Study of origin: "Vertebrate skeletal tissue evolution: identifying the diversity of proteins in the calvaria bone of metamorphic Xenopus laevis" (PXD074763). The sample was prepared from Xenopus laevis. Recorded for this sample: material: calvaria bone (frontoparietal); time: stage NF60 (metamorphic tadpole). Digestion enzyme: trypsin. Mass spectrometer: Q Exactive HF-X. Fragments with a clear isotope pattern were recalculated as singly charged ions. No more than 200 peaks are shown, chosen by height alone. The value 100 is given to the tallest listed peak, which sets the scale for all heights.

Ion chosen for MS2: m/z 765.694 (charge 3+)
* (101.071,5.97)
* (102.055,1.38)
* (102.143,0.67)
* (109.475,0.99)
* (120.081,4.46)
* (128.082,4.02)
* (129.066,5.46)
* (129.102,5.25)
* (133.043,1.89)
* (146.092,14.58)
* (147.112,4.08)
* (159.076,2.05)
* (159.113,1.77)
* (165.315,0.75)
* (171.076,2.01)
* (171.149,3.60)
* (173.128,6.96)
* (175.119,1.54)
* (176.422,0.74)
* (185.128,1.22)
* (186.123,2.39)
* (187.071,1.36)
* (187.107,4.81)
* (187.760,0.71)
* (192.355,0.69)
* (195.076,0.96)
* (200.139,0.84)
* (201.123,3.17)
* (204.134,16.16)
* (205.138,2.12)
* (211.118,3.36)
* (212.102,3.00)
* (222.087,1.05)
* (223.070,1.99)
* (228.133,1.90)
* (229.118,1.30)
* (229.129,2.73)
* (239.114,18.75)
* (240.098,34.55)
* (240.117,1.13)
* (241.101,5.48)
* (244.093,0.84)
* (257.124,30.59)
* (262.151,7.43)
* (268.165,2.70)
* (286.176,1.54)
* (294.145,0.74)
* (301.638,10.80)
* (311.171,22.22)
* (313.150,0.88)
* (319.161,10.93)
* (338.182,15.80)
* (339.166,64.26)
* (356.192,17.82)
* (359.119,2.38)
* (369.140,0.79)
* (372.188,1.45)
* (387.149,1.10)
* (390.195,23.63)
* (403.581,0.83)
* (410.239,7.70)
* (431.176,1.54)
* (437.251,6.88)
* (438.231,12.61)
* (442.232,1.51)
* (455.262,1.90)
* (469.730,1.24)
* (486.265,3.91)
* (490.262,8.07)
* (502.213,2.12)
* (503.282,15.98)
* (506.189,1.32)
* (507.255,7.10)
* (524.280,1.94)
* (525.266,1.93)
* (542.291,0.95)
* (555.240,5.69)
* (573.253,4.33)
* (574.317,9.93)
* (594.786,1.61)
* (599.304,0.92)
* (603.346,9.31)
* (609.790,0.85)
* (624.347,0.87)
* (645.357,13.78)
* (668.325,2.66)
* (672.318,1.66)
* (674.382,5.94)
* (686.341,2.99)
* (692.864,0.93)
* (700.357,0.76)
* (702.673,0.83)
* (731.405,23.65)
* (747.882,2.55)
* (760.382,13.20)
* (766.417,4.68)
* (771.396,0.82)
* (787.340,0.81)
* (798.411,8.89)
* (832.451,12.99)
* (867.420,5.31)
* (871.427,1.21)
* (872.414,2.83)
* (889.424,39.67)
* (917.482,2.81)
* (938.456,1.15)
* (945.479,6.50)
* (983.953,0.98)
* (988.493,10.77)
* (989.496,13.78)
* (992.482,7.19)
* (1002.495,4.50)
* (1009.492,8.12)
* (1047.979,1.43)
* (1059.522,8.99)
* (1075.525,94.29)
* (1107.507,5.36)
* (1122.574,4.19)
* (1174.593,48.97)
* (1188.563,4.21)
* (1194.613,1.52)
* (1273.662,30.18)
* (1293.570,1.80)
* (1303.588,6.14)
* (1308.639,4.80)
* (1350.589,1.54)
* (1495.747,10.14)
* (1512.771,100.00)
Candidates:
1) SLERPSQFGGEDC(+57.02)TGALVESR: fairly high
Mods: carbamidomethylation on C13
Formula: C94H151N29O36S
Theoretical neutral mass: 2294.0597 Da
Share of listed intensity explained: 15%
Cleavages seen: 15 of 20
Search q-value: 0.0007
What each peak is: y7 731.405, y8 832.451, y5 603.346, b10 1059.522, b7 798.411, y4 490.262, y2 262.151, y9 992.482, a2 173.128, b8 945.479, b12 1303.588, Imm-Q 101.071, y6 674.382, y10 1107.507, b9 1002.495, Imm-F 120.081, b11 1188.563, b4 486.265, b2 201.123, a8 917.482, Imm-C(cam) 133.043, y12 1293.570, b11 2+ 594.786, y13 1350.589, y1 175.119, y19 2+ 1047.979, Imm-E 102.055